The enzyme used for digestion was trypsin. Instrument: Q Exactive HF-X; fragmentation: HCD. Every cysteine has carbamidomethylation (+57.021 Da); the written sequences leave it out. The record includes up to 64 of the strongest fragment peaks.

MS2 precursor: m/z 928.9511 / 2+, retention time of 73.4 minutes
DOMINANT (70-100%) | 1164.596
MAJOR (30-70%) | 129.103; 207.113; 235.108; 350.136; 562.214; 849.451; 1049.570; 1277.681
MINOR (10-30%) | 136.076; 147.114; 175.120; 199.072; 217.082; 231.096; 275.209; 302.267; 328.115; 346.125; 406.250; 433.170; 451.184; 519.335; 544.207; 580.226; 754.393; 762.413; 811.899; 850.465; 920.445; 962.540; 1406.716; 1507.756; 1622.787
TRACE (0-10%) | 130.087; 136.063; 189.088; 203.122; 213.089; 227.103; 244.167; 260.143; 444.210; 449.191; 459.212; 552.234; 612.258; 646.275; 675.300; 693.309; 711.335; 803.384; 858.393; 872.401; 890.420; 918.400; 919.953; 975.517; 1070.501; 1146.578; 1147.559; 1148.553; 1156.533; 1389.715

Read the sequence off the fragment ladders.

Precursor at m/z 928.9511 and 2+, hence neutral mass 1855.888 Da.

y series, C-terminal end first, starting from the mass of water plus a proton (19.018):
y1 147.114: +128.096 = K
y2 275.209: +128.095 = K
y3 406.250: +131.041 = M
y4 519.335: +113.085 = L/I
y6 762.413: +243.078 = a gap that may be D + Q, or E + N (this step gives no order)
y7 849.451: +87.038 = S
y8 962.540: +113.089 = L/I
y9 1049.570: +87.030 = S
y10 1164.596: +115.026 = D
y11 1277.681: +113.085 = L/I
y12 1406.716: +129.035 = E
y13 1507.756: +101.040 = T
y14 1622.787: +115.031 = D
Delta mass, final y ion to intact peptide (MH+): 234.11 = a gap that may be A + Y, or F + S, or H + P (this step gives no order)

From the N-terminus, the b series, with one proton (1.007) as its origin:
b2 235.108: +234.101 = a gap that may be A + Y, or F + S, or H + P (this step gives no order)
b3 350.136: +115.028 = D
b4 451.184: +101.048 = T
b5 580.226: +129.042 = E
b6 693.309: +113.083 = L/I

These steps get as far as <gap 234.101>DTELDSLS<gap 243.078>LMKK, leaving the gaps open. Read L as L or I.

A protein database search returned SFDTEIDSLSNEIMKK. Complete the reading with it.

SF weighs 234.100, for the gap of 234.101.
NE weighs 243.086, for the gap of 243.078.
Total: 1855.887 Da calculated, 1855.888 Da from the precursor.

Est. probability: 99%
Fragment matches: 129.103 [y1-H2O], 130.087 [y1-NH3], 147.114 [y1], 189.088 [internal-DT-CO], 199.072 [internal-DT-H2O], 207.113 [a2], 213.089 [internal-TE-H2O], 217.082 [internal-DT], 231.096 [internal-TE], 235.108 [b2], 260.143 [internal-MK], 275.209 [y2], 328.115 [internal-DTE-H2O], 346.125 [internal-DTE], 350.136 [b3], 406.250 [y3], 433.170 [b4-H2O], 444.210 [internal-LSNE], 451.184 [b4], 459.212 [internal-DTEI], 519.335 [y4], 552.234 [a5], 562.214 [b5-H2O], 580.226 [b5], 675.300 [b6-H2O], 693.309 [b6], 754.393 [y13²⁺], 762.413 [y6], 803.384 [y14-NH3²⁺], 811.899 [y14²⁺], 849.451 [y7], 919.953 [p-H2O²⁺], 920.445 [p-NH3²⁺], 962.540 [y8], 1049.570 [y9], 1146.578 [y10-H2O], 1147.559 [y10-NH3], 1148.553 [y10-NH3 13C], 1164.596 [y10], 1277.681 [y11], 1406.716 [y12], 1507.756 [y13], 1622.787 [y14]